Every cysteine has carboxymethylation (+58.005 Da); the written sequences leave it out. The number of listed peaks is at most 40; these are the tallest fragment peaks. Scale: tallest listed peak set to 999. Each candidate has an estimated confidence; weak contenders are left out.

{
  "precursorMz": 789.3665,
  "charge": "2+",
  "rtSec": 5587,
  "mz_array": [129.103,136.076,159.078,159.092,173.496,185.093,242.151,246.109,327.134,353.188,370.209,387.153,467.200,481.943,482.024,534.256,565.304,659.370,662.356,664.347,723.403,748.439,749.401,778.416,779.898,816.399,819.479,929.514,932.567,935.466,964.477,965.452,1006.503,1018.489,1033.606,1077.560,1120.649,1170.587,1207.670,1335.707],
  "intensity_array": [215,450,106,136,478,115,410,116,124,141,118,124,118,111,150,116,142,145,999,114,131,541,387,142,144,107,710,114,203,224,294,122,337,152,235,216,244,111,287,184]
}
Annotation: {"y5": 565.304, "y6 +P": 662.356, "y8 +WS": 935.466, "y9 +A": 1006.503, "b2 +SA": 159.078, "b3 +S": 246.109, "y1-H2O": 129.103, "imm. Y": 136.076, "imm. W": 159.092}
Sequences that fit: {"SASYYAWSPPGTYK": "high, 90%"}
Mods: none | Chemical formula: C75H100N16O22 | Monoisotopic mass: 1576.7198 Da | Cleavages seen: 6 of 13 | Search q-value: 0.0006 | Source protein: Immunoglobulin-like domain-containing receptor 2 (ILDR2, Q71H61) | Organism: Homo sapiens | Neutral mass: 1576.718 Da

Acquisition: The sample is from Homo sapiens. Sample details: material: immortalized podocytes, streptavidin pulldown; treatment: BioID bait Cdc42; genotype: wild type. Cleaved with trypsin. Instrument for these spectra: Orbitrap Fusion.